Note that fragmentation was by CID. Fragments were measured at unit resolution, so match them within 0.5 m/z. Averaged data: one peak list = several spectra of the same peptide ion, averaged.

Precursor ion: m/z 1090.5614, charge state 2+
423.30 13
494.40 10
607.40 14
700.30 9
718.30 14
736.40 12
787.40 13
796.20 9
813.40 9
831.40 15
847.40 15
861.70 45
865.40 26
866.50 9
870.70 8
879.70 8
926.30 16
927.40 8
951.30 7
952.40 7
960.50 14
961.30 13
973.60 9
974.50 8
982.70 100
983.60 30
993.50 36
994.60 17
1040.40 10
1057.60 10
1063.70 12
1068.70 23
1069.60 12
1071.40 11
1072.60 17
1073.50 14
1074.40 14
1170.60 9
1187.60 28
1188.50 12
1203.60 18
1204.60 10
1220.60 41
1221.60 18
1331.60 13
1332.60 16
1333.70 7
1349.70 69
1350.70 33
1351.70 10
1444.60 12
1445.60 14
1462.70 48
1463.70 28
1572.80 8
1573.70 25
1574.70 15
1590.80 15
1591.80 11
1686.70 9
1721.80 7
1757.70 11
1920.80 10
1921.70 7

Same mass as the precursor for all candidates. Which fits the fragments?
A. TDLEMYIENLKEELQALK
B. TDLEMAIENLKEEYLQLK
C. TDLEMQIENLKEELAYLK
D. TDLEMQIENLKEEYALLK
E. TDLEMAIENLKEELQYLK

TDLEMQIENLKEELAYLK, listed as C.

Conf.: confident
Annotation: 423.30 y3+; 494.40 y4+; 607.40 y5+; 700.30 b6-H2O+; 718.30 b6+; 736.40 y6+; 796.20 y13++; 813.40 b7-H2O+; 831.40 b7+; 847.40 y7-H2O+; 861.70 y14++; 865.40 y7+; 866.50 y7+ iso1; 879.70 b15++; 960.50 b8+; 973.60 y16-H2O++; 982.70 y16++; 993.50 y8+; 994.60 y8+ iso1; 1074.40 b9+; 1187.60 b10+; 1188.50 b10+ iso1; 1203.60 y10-NH3+; 1204.60 y10-NH3+ iso1; 1220.60 y10+; 1221.60 y10+ iso1; 1349.70 y11+; 1350.70 y11+ iso1; 1444.60 b12+; 1445.60 b12+ iso1; 1462.70 y12+; 1463.70 y12+ iso1; 1572.80 y13-H2O+; 1573.70 b13+; 1574.70 b13+ iso1; 1590.80 y13+; 1591.80 y13+ iso1; 1686.70 b14+; 1721.80 y14+; 1757.70 b15+; 1920.80 b16+; 1921.70 b16+ iso1